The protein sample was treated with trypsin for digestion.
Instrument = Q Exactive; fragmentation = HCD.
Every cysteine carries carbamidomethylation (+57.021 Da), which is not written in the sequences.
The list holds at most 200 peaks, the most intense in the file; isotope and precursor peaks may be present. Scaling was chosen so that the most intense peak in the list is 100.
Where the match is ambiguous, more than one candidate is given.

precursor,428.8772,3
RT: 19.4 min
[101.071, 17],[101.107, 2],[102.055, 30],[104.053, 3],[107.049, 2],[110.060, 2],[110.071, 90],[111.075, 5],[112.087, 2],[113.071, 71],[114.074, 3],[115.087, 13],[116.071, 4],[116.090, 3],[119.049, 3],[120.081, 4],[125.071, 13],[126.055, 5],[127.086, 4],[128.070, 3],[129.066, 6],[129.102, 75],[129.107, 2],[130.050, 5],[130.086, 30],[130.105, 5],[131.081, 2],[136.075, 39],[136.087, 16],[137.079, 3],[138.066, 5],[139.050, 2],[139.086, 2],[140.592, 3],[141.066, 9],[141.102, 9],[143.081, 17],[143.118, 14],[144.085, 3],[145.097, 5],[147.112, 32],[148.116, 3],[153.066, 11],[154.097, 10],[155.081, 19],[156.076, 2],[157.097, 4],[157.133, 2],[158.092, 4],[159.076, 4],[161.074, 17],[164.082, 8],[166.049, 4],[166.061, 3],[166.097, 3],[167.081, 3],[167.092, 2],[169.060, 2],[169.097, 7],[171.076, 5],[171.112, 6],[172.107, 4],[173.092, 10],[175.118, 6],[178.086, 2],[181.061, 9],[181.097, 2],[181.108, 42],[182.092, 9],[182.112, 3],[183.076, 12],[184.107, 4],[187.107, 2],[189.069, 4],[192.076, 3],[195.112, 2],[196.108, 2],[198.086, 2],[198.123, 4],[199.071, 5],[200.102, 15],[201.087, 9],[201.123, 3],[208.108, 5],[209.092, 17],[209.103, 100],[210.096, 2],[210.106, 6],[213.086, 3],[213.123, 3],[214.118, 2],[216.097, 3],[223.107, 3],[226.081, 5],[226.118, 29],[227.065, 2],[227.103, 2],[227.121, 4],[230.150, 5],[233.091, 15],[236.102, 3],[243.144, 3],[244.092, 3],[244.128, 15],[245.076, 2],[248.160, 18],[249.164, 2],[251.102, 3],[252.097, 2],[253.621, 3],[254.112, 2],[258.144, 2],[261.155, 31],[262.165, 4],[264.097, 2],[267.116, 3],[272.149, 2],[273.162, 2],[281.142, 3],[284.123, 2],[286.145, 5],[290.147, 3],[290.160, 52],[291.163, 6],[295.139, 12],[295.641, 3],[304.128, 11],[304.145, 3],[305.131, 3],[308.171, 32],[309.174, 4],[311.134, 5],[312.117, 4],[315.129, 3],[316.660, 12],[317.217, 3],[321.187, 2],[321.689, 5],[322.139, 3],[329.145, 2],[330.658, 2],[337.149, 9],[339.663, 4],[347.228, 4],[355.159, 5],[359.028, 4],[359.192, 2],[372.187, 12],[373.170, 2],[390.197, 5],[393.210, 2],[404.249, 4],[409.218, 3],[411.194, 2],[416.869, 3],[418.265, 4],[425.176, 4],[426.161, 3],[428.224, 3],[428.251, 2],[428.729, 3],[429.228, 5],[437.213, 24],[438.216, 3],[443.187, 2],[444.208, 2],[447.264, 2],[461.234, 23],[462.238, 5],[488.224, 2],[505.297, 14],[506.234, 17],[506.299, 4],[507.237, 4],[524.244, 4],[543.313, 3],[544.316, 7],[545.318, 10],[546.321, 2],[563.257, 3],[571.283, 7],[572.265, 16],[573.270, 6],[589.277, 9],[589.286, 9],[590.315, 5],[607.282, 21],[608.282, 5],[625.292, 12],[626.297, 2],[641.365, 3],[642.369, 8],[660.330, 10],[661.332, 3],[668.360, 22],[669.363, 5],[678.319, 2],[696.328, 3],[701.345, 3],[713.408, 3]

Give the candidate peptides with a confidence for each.
HAVESTAQAENK
Posterior probability: 0.99
Other possibilities: none close

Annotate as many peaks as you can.
147.112 → y1
261.155 → y2
131.081 → y2^2
390.197 → y3
461.234 → y4
660.330 → y6
209.103 → b2
308.171 → b3
437.213 → b4
524.244 → b5
625.292 → b6
696.328 → b7
129.102 → y1-18
130.086 → y1-17
243.144 → y2-18
244.128 → y2-17
372.187 → y3-18
373.170 → y3-17
444.208 → y4-17
571.283 → y5-18
572.265 → y5-17
286.145 → y5-18^2
290.160 → b3-18
506.234 → b5-18
253.621 → b5-18^2
607.282 → b6-18
304.145 → b6-18^2
678.319 → b7-18
339.663 → b7-18^2
181.108 → a2
409.218 → a4
143.118 → internal-AV-28
145.097 → internal-TA-28
155.081 → internal-TA-18
171.112 → internal-AV
172.107 → internal-AQ-28
173.092 → internal-TA
183.076 → internal-AE-18
200.102 → internal-AQ
201.087 → internal-AE
216.097 → internal-EN-28
226.081 → internal-EN-18
244.092 → internal-EN
311.134 → internal-QAE-18
315.129 → internal-AEN
329.145 → internal-QAE
443.187 → internal-QAEN
101.071 → imm(Q)
101.107 → imm(K)
102.055 → imm(E)
110.071 → imm(H)
111.075 → imm(H) 13C
148.116 → y1 13C
182.112 → a2 13C
210.106 → b2 13C
291.163 → b3-18 13C
309.174 → b3 13C
438.216 → b4 13C
462.238 → y4 13C
507.237 → b5-18 13C
573.270 → y5-17 13C
608.282 → b6-18 13C
626.297 → b6 13C
661.332 → y6 13C

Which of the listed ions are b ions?
b2, b3, b4, b5, b6 and b7.

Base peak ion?
The signal at m/z 209.103 corresponds to b2, namely the first 2 residues (HA), charge 1+.